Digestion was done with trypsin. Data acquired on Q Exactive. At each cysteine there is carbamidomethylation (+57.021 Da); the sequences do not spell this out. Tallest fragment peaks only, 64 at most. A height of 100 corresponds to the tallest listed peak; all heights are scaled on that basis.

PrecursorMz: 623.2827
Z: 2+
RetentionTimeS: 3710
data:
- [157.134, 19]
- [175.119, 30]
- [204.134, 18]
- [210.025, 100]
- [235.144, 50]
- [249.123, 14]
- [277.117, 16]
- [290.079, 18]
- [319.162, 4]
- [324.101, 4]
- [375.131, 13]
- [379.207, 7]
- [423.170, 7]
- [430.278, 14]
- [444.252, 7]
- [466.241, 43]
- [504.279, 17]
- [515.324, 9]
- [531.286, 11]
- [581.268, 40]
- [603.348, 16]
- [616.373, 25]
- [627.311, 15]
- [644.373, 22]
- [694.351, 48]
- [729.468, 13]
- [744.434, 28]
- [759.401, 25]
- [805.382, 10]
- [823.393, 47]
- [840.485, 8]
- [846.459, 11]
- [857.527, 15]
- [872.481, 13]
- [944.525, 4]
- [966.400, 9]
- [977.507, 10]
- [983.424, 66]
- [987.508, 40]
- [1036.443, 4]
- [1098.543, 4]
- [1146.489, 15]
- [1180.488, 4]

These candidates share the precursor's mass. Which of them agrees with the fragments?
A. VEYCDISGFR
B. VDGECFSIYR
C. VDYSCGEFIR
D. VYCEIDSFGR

D
A count of matched b and y ions gives 5 for A, 2 for B, 2 for C and 9 for D.

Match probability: 0.99
Ions assigned:
y1	175.12
a2	235.14
int. CE	290.08
int. YC	324.10
y3	379.21
b3	423.17
y4	466.24
y5	581.27
y6	694.35
y7-H2O	805.38
y7	823.39
y8-NH3	966.40
y8	983.42
y9	1146.49